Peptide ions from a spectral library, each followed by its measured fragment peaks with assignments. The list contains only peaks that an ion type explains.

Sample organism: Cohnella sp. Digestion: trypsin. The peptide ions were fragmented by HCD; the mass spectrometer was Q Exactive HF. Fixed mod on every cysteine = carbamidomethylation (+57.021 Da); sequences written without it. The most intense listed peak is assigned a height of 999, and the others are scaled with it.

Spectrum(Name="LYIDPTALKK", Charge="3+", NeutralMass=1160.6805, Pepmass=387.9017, mz_array=[129.102, 130.087, 136.076, 147.113, 171.113, 199.107, 201.123, 229.118, 249.160, 270.145, 275.208, 277.155, 320.215, 329.219, 383.231, 392.184, 459.326, 505.260, 511.323, 524.809, 560.378, 657.430, 772.455], intensity_array=[287, 68, 999, 152, 89, 41, 162, 155, 945, 65, 85, 211, 50, 376, 70, 42, 129, 48, 60, 45, 95, 444, 245], label=["y1-H2O", "y1-NH3", "Imm-Y", "y1", "internal PT-CO", "internal PT", "internal ID-CO", "internal ID", "a2", "internal PTA", "y2", "b2", "y6-H2O^2+", "y6^2+", "internal PTAL", "internal YID", "y4", "b4", "internal PTALK", "y9^2+", "y5", "y6", "y7"])
Posterior probability: 99%

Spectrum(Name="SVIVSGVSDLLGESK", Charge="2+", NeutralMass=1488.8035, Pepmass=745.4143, mz_array=[102.056, 129.103, 130.087, 147.114, 159.113, 185.165, 187.072, 187.108, 213.160, 234.146, 282.183, 300.193, 371.267, 399.262, 420.210, 486.292, 533.295, 646.378, 761.404, 848.439, 947.507, 1004.528, 1073.554, 1091.560, 1190.629, 1303.705], intensity_array=[48, 111, 55, 58, 351, 315, 54, 782, 200, 155, 48, 981, 55, 149, 224, 48, 113, 114, 103, 310, 132, 410, 49, 999, 437, 112], label=["Imm-E", "y1-H2O", "y1-NH3", "y1", "a2", "internal VI-CO", "internal GE", "b2", "internal VI", "y2", "b3-H2O", "b3", "a4", "b4", "y4", "b5", "y5", "y6", "y7", "y8", "y9", "y10", "y11-H2O", "y11", "y12", "y13"])
Posterior probability: 99%

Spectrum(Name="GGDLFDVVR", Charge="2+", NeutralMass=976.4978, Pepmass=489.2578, mz_array=[115.051, 120.081, 158.093, 175.119, 230.078, 257.163, 274.187, 315.167, 343.161, 373.257, 635.352, 748.438, 863.464], intensity_array=[139, 170, 85, 220, 516, 50, 65, 205, 61, 228, 999, 181, 63], label=["b2", "Imm-F", "y1-NH3", "y1", "b3", "y2-NH3", "y2", "a4", "b4", "y3", "y5", "y6", "y7"])
Posterior probability: 99%

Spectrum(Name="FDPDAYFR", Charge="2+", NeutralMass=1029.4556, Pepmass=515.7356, mz_array=[120.081, 136.076, 175.119, 235.108, 263.103, 384.688, 485.252, 671.315, 768.368], intensity_array=[999, 874, 260, 567, 250, 846, 132, 501, 758], label=["Imm-F", "Imm-Y", "y1", "a2", "b2", "y6^2+", "y3", "y5", "y6"])
Posterior probability: 99%